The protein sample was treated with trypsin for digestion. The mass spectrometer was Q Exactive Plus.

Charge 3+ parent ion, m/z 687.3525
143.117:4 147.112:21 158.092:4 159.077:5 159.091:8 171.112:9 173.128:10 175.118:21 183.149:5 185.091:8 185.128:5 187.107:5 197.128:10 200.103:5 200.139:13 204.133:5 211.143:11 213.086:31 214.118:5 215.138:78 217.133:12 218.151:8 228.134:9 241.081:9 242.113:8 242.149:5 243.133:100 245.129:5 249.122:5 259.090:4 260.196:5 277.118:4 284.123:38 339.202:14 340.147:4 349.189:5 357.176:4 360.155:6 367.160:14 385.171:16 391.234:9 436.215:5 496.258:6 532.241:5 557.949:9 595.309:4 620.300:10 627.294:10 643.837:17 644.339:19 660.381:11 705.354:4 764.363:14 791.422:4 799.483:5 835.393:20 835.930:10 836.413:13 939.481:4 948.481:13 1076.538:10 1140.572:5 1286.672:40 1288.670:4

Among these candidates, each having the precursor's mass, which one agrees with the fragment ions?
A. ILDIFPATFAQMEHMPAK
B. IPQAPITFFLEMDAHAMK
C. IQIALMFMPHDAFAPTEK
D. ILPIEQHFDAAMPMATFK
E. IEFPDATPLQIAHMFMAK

E
A count of matched b and y ions gives 2 for A, 4 for B, 2 for C, 1 for D and 14 for E.

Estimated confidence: 99%
Labelled peaks: 147.11 y1 | 183.15 PL-CO internal | 185.09 PD-CO internal | 185.13 IA internal | 200.14 y2-H2O | 211.14 PL internal | 213.09 PD internal | 215.14 a2 | 217.13 FP-CO internal | 218.15 y2 | 242.15 LQ internal | 243.13 b2 | 245.13 FP internal | 249.12 EF-CO internal | 277.12 EF internal | 284.12 PDA internal | 339.20 PLQ internal | 349.19 y3 | 360.16 FPD internal | 385.17 PDAT internal | 496.26 y4 | 595.31 y10(2+) | 627.29 y5 | 643.84 y11(2+) | 644.34 y11(2+) iso1 | 660.38 PLQIAH internal | 764.36 y6 | 835.39 y7 | 835.93 y15(2+) | 948.48 y8 | 1076.54 y9 | 1286.67 y11